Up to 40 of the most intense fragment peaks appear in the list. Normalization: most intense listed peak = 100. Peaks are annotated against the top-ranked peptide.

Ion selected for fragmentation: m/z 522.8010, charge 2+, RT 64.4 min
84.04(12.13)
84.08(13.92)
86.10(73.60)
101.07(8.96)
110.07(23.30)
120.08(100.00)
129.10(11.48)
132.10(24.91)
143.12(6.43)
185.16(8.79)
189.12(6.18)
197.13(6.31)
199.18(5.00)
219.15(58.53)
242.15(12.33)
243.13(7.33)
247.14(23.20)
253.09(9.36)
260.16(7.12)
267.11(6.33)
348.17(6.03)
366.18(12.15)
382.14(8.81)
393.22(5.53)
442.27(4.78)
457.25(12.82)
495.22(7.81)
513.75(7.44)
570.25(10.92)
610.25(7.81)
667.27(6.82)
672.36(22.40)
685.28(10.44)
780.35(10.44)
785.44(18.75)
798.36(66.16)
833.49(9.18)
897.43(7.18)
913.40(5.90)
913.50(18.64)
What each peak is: 132.10 [y1 +I]; 260.16 [y2 +Q]; 442.27 [b4]; 672.36 [b6 +TE]; 785.44 [b7 +I]; 393.22 [b7(2+)]; 913.50 [b8 +Q]; 457.25 [b8(2+)]; 242.15 [y2-18]; 243.13 [y2-17]; 84.04 [E-18 immonium]; 84.08 [K-17 immonium]; 86.10 [L/I immonium]; 101.07 [Q immonium]
Peptide call: KVDVTEIQI
ID confidence: highly likely
Mass error: +1.1 ppm | Matched intensity: 35% | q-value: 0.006 | Precursor neutral mass: 1043.587 Da

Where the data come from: Sample: Homo sapiens. Experimental condition: run type: fraction series; strain: SK-N-MC expressing HLA-A*02:01; material: cells; health: Ewing sarcoma; treatment: interferon gamma; dose: 100 IU/mL; time: 24 h; extract: HLA class I peptides (bb7.2 immunoprecipitation); fraction: 1. No enzymatic digestion preceded the measurement of these peptides. The instrument was Orbitrap Fusion, and the fragmentation method was HCD.